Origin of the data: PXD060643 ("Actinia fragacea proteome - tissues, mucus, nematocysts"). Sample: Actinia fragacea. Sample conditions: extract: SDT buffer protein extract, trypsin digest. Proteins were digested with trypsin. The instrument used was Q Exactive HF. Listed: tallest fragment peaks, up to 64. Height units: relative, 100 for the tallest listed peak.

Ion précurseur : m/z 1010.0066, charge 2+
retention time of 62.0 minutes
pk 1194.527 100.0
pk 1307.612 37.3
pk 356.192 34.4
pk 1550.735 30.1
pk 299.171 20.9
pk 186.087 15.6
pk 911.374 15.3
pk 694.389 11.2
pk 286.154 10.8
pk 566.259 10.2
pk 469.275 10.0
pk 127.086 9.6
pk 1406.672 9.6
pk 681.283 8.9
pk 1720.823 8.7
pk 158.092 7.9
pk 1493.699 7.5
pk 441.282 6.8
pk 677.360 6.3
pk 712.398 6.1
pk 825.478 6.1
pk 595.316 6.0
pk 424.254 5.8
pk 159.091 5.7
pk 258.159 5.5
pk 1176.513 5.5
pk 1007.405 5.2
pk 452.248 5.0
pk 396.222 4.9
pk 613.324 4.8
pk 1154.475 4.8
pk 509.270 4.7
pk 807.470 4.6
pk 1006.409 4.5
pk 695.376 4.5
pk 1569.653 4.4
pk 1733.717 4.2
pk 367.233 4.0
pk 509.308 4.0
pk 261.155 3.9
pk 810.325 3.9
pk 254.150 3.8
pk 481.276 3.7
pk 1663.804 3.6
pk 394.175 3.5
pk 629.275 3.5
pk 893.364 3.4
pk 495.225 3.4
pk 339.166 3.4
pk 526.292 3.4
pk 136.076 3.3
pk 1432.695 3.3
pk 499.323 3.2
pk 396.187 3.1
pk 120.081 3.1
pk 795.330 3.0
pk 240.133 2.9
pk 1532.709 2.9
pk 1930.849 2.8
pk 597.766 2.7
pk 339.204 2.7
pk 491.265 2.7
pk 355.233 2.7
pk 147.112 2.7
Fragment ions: 147.112 y1, 1307.612 y12, 1406.672 y13, 1493.699 y14, 1550.735 y15, 1663.804 y16, 1720.823 y17, 186.087 b2, 299.171 b3, 356.192 b4, 469.275 b5, 526.292 b6, 613.324 b7, 712.398 b8, 1532.709 y15-H2O, 339.166 b4-NH3, 452.248 b5-NH3, 509.270 b6-NH3, 595.316 b7-H2O, 694.389 b8-H2O, 695.376 b8-NH3, 158.092 a2, 355.233 internal ALGI
Putative peptide: NALGIGSVPRSITEDATCSK
Posterior probability: 0.45
Alternatives: NALGIGSVRPSITEDATCSK (0.25)
The peaks leave doubt about the order of one residue pair.